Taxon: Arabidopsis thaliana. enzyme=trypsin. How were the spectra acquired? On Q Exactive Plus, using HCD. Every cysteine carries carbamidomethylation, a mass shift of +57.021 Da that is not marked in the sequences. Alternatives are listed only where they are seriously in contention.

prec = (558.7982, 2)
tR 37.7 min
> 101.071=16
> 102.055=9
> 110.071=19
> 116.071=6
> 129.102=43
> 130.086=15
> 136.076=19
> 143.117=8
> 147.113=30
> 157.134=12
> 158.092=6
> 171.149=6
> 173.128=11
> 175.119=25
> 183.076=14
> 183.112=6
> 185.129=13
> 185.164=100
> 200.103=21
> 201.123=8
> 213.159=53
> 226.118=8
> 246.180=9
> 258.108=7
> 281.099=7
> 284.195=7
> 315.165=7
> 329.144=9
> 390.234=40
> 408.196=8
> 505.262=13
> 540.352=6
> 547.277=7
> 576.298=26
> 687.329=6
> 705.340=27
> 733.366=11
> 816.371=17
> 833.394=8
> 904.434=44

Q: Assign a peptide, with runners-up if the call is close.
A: VLAQEADGSVK, 99%

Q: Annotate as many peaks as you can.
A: 101.071 [immonium Q], 102.055 [immonium E], 129.102 [y1-H2O], 130.086 [y1-NH3], 147.113 [y1], 157.134 [int. LA-CO], 185.129 [int. LA], 185.164 [a2], 200.103 [int. AQ], 213.159 [b2], 246.180 [y2], 258.108 [int. QE], 284.195 [b3], 329.144 [int. AQE], 390.234 [y4], 408.196 [y8-H2O^2+], 505.262 [y5], 576.298 [y6], 687.329 [y7-H2O], 705.340 [y7], 816.371 [y8-NH3], 833.394 [y8], 904.434 [y9]

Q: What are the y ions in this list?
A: y1, y2, y4, y5, y6, y7, y8 and y9.

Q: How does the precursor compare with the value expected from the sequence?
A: A theoretical m/z of 558.7984 puts the error at -0.4 ppm.

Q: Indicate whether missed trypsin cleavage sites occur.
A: Missed sites: 0.

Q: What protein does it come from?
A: Fasciclin-like arabinogalactan protein 16 (FLA16, Q8RWC5), residues 360 to 370; it is shared, with other genes numbering 1.